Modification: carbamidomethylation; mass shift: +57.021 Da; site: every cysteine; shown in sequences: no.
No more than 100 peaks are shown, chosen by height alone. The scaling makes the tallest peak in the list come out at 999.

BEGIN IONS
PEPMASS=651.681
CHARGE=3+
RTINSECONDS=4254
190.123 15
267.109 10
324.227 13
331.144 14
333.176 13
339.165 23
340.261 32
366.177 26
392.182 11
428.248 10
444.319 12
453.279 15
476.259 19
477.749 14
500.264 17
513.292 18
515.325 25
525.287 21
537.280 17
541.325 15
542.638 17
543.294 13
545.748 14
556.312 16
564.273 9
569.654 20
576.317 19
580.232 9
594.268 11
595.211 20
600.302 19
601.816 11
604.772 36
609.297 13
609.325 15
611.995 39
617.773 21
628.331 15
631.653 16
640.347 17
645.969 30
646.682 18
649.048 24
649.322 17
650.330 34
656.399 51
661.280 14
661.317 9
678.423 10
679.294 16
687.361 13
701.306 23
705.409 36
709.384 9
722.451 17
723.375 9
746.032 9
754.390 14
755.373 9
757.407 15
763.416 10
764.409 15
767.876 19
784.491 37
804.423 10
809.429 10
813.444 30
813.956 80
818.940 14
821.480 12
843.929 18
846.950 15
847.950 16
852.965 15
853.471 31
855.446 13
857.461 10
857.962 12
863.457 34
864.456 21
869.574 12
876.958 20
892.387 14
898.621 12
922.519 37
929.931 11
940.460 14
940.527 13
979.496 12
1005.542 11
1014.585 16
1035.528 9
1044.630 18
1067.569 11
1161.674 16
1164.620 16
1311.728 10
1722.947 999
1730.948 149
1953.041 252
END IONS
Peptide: TEPSEHLDFIKPLLEGK
Confidence: near certain
PTMs: none; Calculated mass: 1952.0255 Da; Cleavages seen: 8 of 16; Precursor neutral mass: 1952.021 Da
Fragment ions:
int. EH	267.109
int. PLL	324.227
y3	333.176
int. HLD	366.177
y4-H2O	428.248
y5-H2O	541.325
int. PSEHL	564.273
b11²⁺	649.322
y6	656.399
y12²⁺	705.409
b13²⁺	754.390
y7	784.491
y14²⁺	813.444
y15-H2O²⁺	852.965
y9	1044.630
y15	1722.947

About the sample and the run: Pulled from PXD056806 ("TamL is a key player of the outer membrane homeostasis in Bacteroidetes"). The sample analysed here came from Flavobacterium johnsoniae. Experimental condition: medium: CYE medium. Protease for the digest: trypsin. Spectrometer: timsTOF Pro.